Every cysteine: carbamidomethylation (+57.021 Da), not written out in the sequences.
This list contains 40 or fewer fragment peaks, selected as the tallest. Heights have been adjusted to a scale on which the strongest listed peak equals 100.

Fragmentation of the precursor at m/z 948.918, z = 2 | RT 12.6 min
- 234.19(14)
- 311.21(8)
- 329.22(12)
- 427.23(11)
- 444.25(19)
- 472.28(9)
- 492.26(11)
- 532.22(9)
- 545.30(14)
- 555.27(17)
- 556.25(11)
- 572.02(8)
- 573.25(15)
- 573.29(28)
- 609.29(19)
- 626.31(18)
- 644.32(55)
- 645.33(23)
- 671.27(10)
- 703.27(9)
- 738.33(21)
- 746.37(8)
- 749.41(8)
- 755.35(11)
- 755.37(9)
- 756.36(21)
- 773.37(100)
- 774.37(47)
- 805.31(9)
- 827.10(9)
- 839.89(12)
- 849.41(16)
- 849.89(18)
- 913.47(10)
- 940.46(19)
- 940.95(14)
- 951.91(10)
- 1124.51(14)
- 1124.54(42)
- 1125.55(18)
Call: SLQDEAEPYDSDEAISK
Chance of being right: 0.90
Also possible: none found
Intensity explained: 60% | Backbone bonds with an ion: 7 of 16 | Protein: DNA topoisomerase 1 (TOP1, P04786) | Organism: Saccharomyces cerevisiae | Precursor neutral mass: 1895.821 Da
Fragment matches:
* 773.37 = b7
* 644.32 = b6
* 774.37 = b7 iso1
* 1124.54 = y10
* 573.29 = b5
* 756.36 = b7-NH3
* 444.25 = b4
* 626.31 = b6-H2O
* 1125.55 = y10 iso1
* 555.27 = b5-H2O
* 545.30 = a5
* 234.19 = y2
* 329.22 = b3
* 755.35 = b7-H2O
* 427.23 = b4-NH3
* 749.41 = y7
* 311.21 = b3-H2O

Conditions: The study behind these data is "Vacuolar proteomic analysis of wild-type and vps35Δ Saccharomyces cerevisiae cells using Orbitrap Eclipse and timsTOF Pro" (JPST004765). This sample is of Saccharomyces cerevisiae origin. The sample: strain: BY4741; material: isolated vacuoles; genotype: vps35 deletion; time: stationary phase. Protease for the digest: trypsin. Fragment masses are of low resolution, good to about 0.5 m/z.